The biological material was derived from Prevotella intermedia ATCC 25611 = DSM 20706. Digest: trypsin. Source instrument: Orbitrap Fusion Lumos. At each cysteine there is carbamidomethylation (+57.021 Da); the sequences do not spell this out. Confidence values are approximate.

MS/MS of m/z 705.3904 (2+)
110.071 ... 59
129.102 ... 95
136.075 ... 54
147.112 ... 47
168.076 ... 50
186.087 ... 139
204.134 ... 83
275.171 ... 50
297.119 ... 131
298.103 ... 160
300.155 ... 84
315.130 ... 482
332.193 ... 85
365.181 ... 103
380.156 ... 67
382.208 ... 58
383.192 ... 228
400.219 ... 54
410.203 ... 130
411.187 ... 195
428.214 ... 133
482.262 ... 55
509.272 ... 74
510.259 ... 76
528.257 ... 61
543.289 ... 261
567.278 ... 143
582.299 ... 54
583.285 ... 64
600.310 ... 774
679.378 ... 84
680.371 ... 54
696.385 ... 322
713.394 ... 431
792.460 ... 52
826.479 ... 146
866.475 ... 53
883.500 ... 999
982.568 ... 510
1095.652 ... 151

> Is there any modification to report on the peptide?
No, there is none to report.

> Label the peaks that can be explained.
[(147.112, "y1 +K"), (204.134, "y2 +G"), (275.171, "y3 +A"), (332.193, "y4 +G"), (543.289, "y6 +PN"), (600.310, "y7 +G"), (713.394, "y8 +L"), (826.479, "y9 +L"), (883.500, "y10 +G"), (982.568, "y11 +V"), (1095.652, "y12 +I"), (186.087, "b2 +QG"), (315.130, "b3 +E"), (428.214, "b4 +I"), (129.102, "y1-H2O"), (583.285, "y7-NH3"), (866.475, "y10-NH3"), (168.076, "b2-H2O"), (297.119, "b3-H2O"), (298.103, "b3-NH3"), (410.203, "b4-H2O"), (411.187, "b4-NH3"), (509.272, "b5-H2O"), (510.259, "b5-NH3"), (567.278, "b6-NH3"), (679.378, "b7-H2O"), (792.460, "b8-H2O"), (400.219, "a4"), (696.385, "parent-H2O++"), (300.155, "int GEI"), (382.208, "int LGPN")]

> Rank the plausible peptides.
QGEIVGLLGPNGAGK [high, 99%]

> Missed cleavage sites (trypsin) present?
None present.